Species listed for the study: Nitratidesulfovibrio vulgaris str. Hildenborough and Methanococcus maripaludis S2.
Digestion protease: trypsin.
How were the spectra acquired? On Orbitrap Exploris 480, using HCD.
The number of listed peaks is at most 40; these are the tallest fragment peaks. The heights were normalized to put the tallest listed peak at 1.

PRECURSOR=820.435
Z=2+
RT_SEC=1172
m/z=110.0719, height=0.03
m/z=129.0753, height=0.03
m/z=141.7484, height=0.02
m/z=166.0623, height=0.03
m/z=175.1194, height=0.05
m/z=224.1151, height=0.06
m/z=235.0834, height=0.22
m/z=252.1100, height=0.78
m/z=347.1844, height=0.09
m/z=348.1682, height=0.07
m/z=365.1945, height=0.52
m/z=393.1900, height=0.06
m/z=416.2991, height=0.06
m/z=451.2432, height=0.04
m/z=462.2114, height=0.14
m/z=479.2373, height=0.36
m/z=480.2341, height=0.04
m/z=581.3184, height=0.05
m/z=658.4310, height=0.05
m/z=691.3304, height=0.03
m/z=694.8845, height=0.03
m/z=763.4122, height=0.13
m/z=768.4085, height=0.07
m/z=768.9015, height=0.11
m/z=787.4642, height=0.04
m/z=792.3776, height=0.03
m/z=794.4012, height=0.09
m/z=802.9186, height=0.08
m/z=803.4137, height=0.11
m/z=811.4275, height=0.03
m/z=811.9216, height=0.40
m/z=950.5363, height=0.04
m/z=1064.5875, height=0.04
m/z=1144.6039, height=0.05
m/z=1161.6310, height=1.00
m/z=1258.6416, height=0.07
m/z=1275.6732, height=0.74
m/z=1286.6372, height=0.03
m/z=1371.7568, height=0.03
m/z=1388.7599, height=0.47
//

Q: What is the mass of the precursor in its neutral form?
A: Subtract 1.00728 from the m/z and multiply the result by 2: 1638.855 Da.

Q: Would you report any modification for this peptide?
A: None to report.

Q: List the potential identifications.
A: NHLNPNYELEKLR
Confidence in the match: very strong

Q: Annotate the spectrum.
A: 175.1194 (y1 +R) | 416.2991 (y3 +KL) | 658.4310 (y5 +LE) | 787.4642 (y6 +E) | 950.5363 (y7 +Y) | 1161.6310 (y9 +PN) | 581.3184 (y9^2) | 1275.6732 (y10 +N) | 1388.7599 (y11 +L) | 694.8845 (y11^2) | 763.4122 (y12^2 +H) | 252.1100 (b2 +NH) | 365.1945 (b3 +L) | 479.2373 (b4 +N) | 1144.6039 (y9-17) | 1258.6416 (y10-17) | 235.0834 (b2-17) | 347.1844 (b3-18) | 348.1682 (b3-17) | 462.2114 (b4-17) | 224.1151 (a2) | 451.2432 (a4) | 811.4275 (precursor-18^2) | 811.9216 (precursor-17^2) | 110.0719 (immonium H)